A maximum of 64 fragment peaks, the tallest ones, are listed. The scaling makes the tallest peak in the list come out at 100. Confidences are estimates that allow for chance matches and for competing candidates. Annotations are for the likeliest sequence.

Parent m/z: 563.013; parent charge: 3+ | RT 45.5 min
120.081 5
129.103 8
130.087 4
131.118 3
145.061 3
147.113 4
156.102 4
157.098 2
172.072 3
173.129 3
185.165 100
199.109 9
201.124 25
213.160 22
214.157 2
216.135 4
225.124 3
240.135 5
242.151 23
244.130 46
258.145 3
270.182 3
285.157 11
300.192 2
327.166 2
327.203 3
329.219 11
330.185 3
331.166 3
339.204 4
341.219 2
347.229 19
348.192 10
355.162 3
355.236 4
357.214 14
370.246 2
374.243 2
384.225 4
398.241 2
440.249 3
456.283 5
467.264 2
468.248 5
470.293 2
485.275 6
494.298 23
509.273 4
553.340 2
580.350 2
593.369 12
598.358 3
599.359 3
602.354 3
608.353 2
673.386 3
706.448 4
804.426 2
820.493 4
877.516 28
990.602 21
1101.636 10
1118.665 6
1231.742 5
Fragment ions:
ion	m/z
y1	147.113
y2	347.229
y3	494.298
y4	593.369
y5	706.448
y6	820.493
y7	877.516
y8	990.602
y9	1118.665
y10	1231.742
b2	213.160
b3	300.192
b4	357.214
b5	456.283
y1-H2O	129.103
y1-NH3	130.087
y2-H2O	329.219
y9-NH3	1101.636
b4-H2O	339.204
a2	185.165
internal SG	145.061
internal GV	157.098
internal GN	172.072
internal IS-CO	173.129
internal IS	201.124
internal LQ-CO	214.157
internal ISG-H2O	240.135
internal LQ	242.151
internal SGV	244.130
internal ISG	258.145
internal GVL	270.182
internal LGN	285.157
internal NIV	327.203
internal VLQ	341.219
internal FK(+72.02)	348.192
internal LQL	355.236
internal GNIV	384.225
internal GVLQ	398.241
imm. F	120.081
Best match: VISGVLQLGNIVFK(+72.02)K
Confidence: more likely than not

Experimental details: Species of origin: Homo sapiens. The sample: material: primary hepatic stellate cells; treatment: vehicle (PBS); time: 1 h; extract: anti-His tag co-immunoprecipitation. Digestion of the proteins employed trypsin. Fragmentation by HCD; spectra measured on Orbitrap Fusion.